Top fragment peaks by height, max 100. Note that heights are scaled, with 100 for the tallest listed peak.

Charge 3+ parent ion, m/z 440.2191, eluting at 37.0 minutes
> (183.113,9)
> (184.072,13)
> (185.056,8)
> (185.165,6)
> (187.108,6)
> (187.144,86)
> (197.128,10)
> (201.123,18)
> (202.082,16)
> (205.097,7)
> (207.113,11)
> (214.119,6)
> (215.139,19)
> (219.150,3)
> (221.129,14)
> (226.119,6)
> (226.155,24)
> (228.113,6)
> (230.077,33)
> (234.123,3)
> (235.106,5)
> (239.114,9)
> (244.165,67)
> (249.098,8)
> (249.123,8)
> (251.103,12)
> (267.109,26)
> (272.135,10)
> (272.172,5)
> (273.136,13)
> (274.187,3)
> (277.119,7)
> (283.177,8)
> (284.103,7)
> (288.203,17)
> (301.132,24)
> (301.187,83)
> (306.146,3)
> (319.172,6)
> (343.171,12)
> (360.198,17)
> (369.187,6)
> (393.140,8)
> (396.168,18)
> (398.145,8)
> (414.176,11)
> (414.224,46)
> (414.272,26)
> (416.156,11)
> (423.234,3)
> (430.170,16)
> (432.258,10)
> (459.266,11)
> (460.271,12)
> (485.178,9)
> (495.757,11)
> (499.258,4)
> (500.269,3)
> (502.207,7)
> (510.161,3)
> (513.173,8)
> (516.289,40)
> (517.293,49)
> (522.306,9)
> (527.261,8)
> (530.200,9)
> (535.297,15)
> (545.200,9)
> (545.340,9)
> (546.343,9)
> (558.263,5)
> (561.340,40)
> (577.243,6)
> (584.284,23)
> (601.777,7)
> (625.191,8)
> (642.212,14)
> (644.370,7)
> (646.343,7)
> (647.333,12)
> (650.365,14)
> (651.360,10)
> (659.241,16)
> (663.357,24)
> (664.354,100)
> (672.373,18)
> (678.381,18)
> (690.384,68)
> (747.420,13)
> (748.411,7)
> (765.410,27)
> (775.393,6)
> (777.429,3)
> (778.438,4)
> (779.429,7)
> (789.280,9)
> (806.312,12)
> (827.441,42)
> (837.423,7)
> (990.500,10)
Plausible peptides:
#1 VNDYHEFLGPK, 0.99
Modifications: none | Monoisotopic mass: 1317.6354 Da | Precursor error: +0.1 ppm | Matched intensity: 35% | Cleavages seen: 8 of 10 | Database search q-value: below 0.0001 | Protein: Letm1 RBD domain-containing protein (LMXM_21_1555, E9AVE2) | Location: 292-302 | Order taken from the database: V1-N2, P10-K11
Fragment ions: 301.19 is y3, 690.38 is y6, 244.17 is y2, 414.22 is y7++, 827.44 is y7, 561.34 is y5, 414.27 is y4, 226.16 is y2-H2O, 672.37 is y6-H2O, 396.17 is int HEF-H2O, 430.17 is int YHE, 495.76 is y8++, 416.16 is int DYH, 414.18 is int HEF, 990.50 is y8, 530.20 is int NDYH, 545.20 is int DYHE, 283.18 is y3-H2O, 527.26 is int HEFL, 393.14 is int NDY, 601.78 is y10-NH3++, 577.24 is int YHEF, 214.12 is b2
Probably co-isolated: LTFGVANR [z=2] - 215.14 is b2, 360.20 is y3, 459.27 is y4, 516.29 is y5, 663.36 is y6

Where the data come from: The material is from Leishmania mexicana MHOM/GT/2001/U1103. The study asks how loss of the axonemal protein CFAP44 changes the protein composition of the Leishmania mexicana flagellar axoneme. Flagellar skeletons were purified from CFAP44 knockout promastigotes and the parental Cas9 T7 line and compared by label-free quantitative proteomics. Recorded for this sample: strain: MHOM/GT/2001/U1103 Cas9 T7; material: flagellar skeletons (axonemes) of promastigotes; genotype: parental (Cas9 T7); extract: detergent- and salt-insoluble flagellar skeleton fraction. Digest: trypsin. The mass spectrometer used was Q Exactive, with HCD as the fragmentation method.